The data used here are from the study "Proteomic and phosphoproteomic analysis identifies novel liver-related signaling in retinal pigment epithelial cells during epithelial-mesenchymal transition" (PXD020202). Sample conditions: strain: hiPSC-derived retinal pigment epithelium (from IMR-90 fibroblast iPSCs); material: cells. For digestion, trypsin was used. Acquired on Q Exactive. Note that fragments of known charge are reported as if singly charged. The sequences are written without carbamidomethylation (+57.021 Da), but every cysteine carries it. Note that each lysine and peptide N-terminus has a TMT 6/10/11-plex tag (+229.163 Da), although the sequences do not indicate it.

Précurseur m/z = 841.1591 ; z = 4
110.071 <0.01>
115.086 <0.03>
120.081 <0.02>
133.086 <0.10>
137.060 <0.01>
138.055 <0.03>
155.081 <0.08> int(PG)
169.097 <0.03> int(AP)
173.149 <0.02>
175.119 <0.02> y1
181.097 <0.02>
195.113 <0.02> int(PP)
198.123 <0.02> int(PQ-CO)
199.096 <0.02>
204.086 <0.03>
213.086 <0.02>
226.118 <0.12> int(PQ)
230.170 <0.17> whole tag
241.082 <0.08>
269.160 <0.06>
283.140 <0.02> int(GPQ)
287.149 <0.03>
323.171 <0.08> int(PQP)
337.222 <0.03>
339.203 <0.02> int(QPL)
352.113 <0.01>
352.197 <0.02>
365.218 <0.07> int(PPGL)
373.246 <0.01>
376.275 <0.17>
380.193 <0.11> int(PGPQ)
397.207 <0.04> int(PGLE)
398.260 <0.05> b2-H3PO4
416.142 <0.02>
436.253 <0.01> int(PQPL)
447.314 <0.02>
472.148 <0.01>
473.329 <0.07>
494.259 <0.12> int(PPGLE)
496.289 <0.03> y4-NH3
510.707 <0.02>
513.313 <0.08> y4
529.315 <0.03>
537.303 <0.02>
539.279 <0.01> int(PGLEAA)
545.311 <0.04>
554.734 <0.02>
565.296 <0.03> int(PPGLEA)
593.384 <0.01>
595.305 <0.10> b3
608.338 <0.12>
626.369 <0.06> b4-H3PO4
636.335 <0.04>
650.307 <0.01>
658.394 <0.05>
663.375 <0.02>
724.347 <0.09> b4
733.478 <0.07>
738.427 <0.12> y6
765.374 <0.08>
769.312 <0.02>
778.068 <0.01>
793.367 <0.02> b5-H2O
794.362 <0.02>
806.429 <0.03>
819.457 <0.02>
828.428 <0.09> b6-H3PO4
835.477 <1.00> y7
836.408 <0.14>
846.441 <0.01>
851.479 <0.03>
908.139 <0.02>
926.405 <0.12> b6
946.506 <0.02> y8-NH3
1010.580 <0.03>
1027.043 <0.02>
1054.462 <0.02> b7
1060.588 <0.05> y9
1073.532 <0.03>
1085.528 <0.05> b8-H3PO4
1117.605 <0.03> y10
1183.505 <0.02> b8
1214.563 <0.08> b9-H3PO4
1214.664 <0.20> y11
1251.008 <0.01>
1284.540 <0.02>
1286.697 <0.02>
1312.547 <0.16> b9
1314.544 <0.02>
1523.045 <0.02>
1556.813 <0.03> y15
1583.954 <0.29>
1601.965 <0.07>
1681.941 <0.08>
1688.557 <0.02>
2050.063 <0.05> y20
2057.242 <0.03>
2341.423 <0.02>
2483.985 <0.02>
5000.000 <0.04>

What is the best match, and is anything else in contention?
S[+79.9663]VVESDQEEPPGLEAAEAPGPQPPQPLQR
Reliability: high, 99%

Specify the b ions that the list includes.
b3, b4, b6, b7, b8 and b9.